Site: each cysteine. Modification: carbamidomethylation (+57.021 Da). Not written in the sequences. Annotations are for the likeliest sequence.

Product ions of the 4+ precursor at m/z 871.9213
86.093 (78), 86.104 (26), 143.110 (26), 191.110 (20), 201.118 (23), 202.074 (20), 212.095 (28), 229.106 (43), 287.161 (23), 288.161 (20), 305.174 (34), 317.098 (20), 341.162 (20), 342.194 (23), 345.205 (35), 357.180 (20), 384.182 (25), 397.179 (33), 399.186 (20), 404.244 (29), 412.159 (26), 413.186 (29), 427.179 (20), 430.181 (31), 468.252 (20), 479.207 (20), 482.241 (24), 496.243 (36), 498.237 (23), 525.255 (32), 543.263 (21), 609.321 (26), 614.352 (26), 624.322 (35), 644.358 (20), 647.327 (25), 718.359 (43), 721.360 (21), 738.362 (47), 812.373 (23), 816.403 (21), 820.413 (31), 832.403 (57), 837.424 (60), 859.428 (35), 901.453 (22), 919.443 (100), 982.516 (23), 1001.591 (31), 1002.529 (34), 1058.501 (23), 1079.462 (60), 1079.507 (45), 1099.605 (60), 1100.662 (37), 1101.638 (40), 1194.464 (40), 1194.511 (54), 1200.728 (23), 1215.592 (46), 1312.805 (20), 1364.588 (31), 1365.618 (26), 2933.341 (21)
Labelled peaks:
y3	305.174
y4	404.244
y6	647.327
y7	718.359
y8	832.403
y10	1079.462
y13	1364.588
b3	342.194
b6	624.322
b7	738.362
b8-NH3	820.413
a2	201.118
PNAN internal	397.179
PNANV internal	496.243
Top candidate: IDLPNANVLEVKQDIEDTIGIDCSNANEVSAK (90%)
Mods: only the fixed ones
Calculated mass: 3483.7039 Da
Explained intensity: 25%
Bonds covered: 10 of 31
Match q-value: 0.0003
Measured neutral mass: 3483.656 Da
Stretches of unproven order: I1-L3, P4-A6, V8-I19, G20-D22, C23-S24, N27-E28, S30-K32

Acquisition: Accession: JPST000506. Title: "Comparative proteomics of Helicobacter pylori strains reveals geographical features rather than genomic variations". The proteins underwent trypsin digestion.